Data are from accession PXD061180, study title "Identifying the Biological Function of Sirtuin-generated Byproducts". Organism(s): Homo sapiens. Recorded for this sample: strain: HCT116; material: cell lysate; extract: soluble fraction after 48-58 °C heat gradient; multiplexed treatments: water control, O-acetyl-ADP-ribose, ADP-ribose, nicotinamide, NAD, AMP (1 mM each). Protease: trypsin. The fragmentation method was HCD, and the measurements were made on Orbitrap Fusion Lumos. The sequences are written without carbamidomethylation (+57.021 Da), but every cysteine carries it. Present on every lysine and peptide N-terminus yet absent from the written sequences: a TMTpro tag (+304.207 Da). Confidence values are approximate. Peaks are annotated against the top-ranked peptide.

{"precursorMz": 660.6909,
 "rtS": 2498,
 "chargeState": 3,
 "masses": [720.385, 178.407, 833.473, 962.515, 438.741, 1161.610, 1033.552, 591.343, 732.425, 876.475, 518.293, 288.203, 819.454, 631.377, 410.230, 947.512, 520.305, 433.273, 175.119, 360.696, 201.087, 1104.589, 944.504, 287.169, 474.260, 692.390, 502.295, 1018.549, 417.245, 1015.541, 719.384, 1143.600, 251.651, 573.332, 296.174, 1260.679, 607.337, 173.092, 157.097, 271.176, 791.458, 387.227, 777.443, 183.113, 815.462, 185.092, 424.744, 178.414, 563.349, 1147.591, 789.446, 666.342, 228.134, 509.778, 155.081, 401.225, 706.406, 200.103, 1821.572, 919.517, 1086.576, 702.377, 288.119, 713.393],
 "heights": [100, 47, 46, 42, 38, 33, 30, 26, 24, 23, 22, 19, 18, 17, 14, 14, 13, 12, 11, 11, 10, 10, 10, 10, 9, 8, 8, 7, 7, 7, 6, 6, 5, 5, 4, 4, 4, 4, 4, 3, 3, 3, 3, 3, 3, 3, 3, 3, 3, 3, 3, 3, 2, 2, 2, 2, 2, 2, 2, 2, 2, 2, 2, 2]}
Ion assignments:
mz,ion
157.097,int(VG)
173.092,int(AE-28)
175.119,y1
200.103,int(GAA)
201.087,int(AE)
228.134,int(VGA)
271.176,y2-17
288.119,int(SAE)
288.203,y2
417.245,y3
433.273,b1
502.295,b2-18
518.293,y4
520.305,b2
563.349,a3
573.332,b3-18
591.343,b3
631.377,y5
692.390,a4
702.377,b4-18
720.385,b4
732.425,y6
791.458,a5
815.462,y7-18
819.454,b5
833.473,y7
876.475,b6
919.517,a7
944.504,y8-18
947.512,b7
962.515,y8
1015.541,y9-18
1018.549,b8
1033.552,y9
1086.576,y10-18
1104.589,y10
1143.600,y11-18
1147.591,b9
1161.610,y11
1260.679,y12
Peptide call: QSAEVGAAETTLTELR (0.99)
PTMs: only the fixed ones
Elemental formula: C77[13C]7H143N21[15N]2O31
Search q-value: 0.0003
Protein match: Keratin, type I cytoskeletal 18 (KRT18, P05783)
Location: 285-300
Organism: Homo sapiens
Precursor neutral mass: 1979.051 Da
Order taken from the database: none